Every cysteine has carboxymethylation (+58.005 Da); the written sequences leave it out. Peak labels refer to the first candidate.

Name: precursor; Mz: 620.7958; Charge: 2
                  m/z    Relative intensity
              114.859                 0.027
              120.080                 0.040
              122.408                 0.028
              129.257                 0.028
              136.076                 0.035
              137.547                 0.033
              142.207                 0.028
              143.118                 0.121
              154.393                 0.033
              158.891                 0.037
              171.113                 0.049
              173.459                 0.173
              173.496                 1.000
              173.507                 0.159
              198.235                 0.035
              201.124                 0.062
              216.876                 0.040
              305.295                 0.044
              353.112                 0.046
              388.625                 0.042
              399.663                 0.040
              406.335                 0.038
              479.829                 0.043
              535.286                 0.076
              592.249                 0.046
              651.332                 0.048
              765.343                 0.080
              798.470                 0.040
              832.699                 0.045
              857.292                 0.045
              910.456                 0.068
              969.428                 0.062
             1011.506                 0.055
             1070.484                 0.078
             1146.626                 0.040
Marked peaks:
535.286  y5
765.343  y7
969.428  y9
1070.484  y10
171.113  b2
143.118  a2
120.080  immonium F
Peptide call: AVTGFDDPFSGK (0.90)
Molecular formula: C56H81N13O19; Mass error: -0.1 ppm; Share of listed intensity explained: 18%; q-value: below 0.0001; Measured neutral mass: 1239.577 Da

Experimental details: Sample origin: Sus scrofa. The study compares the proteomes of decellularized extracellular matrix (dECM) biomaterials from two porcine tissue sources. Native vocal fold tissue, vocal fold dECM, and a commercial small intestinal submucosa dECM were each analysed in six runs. The sample: material: vocal fold; treatment: native (not decellularized). The proteins had been digested by trypsin. Acquisition instrument: Orbitrap Fusion.